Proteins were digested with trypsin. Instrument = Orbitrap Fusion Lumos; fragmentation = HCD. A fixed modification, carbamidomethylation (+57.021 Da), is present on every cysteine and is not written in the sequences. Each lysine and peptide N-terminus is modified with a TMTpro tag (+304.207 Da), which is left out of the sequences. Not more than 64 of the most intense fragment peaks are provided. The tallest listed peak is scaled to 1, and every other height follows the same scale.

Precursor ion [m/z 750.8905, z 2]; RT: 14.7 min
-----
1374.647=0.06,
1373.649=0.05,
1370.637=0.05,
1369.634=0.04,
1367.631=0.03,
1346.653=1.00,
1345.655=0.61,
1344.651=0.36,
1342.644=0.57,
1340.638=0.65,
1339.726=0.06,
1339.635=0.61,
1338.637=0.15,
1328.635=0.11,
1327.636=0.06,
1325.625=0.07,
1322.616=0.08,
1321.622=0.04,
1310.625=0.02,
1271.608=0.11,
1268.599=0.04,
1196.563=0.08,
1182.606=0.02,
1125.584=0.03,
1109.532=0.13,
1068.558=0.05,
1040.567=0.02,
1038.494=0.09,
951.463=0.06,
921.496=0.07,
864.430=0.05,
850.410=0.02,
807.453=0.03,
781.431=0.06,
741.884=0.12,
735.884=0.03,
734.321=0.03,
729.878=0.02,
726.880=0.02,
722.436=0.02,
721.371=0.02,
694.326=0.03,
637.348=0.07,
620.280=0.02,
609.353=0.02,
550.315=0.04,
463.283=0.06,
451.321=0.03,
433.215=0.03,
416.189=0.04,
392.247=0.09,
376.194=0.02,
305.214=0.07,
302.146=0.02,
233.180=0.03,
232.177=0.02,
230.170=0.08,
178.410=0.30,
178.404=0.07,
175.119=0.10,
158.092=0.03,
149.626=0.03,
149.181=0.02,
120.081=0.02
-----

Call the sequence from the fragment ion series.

The precursor ion at m/z 750.8905 carries charge 2+, so its neutral mass is 1499.766 Da.

y ladder, starting at 19.018 for water plus a proton, read from the C-terminus:
y1 175.119: +156.101 = R
y(n) 376.194: +201.075 = perhaps N + S (order unknown)
y(n) 433.215: +57.021 = G
y(n) 694.326: +261.111 = perhaps F + N (order unknown)
y(n) 864.430: +170.104 = perhaps A + V, or G + L/I (order unknown)
y(n) 951.463: +87.033 = S
y(n) 1038.494: +87.031 = S
y(n) 1109.532: +71.038 = A
MH+ minus the last y ion: 391.24 = S with the terminal +304.21

b series, read from the N-terminus, beginning at a proton (1.007):
b1 392.247: +391.240 = S with the terminal +304.21
b2 463.283: +71.036 = A
b3 550.315: +87.032 = S
b4 637.348: +87.033 = S
b6 807.453: +170.105 = perhaps A + V, or G + L/I (order unknown)
b(n) 921.496: +114.043 = possibly N, or G + G
b(n) 1068.558: +147.062 = F
b(n) 1125.584: +57.026 = G
b(n) 1182.606: +57.022 = G
Difference between MH+ less water and the last b ion: 300.16 = an unassigned stretch

The complement of y 175.119 lies 144.06 from b 1182.606: perhaps G + S (order unknown)

Reading, N- to C-terminus: SASS[gap 170.105][gap 114.043]FGG[gap 144.06]R (unresolved stretches are given as masses).

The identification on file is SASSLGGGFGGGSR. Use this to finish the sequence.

170.105: LG, 170.106 by calculation
114.043: GG, 114.043 by calculation
144.06: GS, 144.053 by calculation
Whole peptide: calculated 1499.765 Da, measured 1499.766.

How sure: secure
Matched peaks:
120.081	imm(F)
158.092	y1-NH3
175.119	y1
302.146	y3-NH3
305.214	intact tag
376.194	y4
392.247	b1
416.189	y5-NH3
433.215	y5
463.283	b2
550.315	b3
609.353	a4
620.280	y7-NH3
637.348	b4
694.326	y8
734.321	y9-NH3
741.884	precursor-H2O++
807.453	b6
864.430	y10
921.496	b8
951.463	y11
1038.494	y12
1040.567	a9
1068.558	b9
1109.532	y13
1125.584	b10
1182.606	b11